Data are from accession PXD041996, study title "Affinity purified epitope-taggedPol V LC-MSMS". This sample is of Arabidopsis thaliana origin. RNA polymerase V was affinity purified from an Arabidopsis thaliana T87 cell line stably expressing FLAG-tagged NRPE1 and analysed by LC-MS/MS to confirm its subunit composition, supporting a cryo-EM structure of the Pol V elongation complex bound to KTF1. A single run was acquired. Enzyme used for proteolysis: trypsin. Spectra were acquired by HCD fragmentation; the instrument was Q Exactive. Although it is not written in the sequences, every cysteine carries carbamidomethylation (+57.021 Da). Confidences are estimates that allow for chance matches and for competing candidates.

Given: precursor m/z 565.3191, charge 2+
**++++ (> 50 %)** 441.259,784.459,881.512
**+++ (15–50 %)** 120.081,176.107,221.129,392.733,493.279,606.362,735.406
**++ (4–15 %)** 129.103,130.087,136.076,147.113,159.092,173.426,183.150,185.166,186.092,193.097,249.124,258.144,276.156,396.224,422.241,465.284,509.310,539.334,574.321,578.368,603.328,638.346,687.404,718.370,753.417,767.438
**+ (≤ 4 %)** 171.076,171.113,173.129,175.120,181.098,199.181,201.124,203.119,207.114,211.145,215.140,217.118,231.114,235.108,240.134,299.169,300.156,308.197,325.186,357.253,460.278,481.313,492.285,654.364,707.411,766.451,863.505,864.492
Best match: FTPPLNAIEK
How sure: 99%
Next best: nothing close
Formula: C53H84N12O15 | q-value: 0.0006 | Precursor neutral mass: 1128.624 Da
Labelled peaks:
- 147.113: y1
- 276.156: y2
- 460.278: y4
- 574.321: y5
- 687.404: y6
- 784.459: y7
- 392.733: y7(2+)
- 881.512: y8
- 441.259: y8(2+)
- 249.124: b2
- 129.103: y1-H2O
- 130.087: y1-NH3
- 258.144: y2-H2O
- 766.451: y7-H2O
- 767.438: y7-NH3
- 863.505: y8-H2O
- 864.492: y8-NH3
- 231.114: b2-H2O
- 221.129: a2
- 183.150: int(PL-CO)
- 211.145: int(PL)
- 308.197: int(PPL)
- 325.186: int(PLN)
- 396.224: int(PLNA)
- 422.241: int(PPLN)
- 493.279: int(PPLNA)
- 509.310: int(PLNAI)
- 606.362: int(PPLNAI)
- 120.081: Imm-F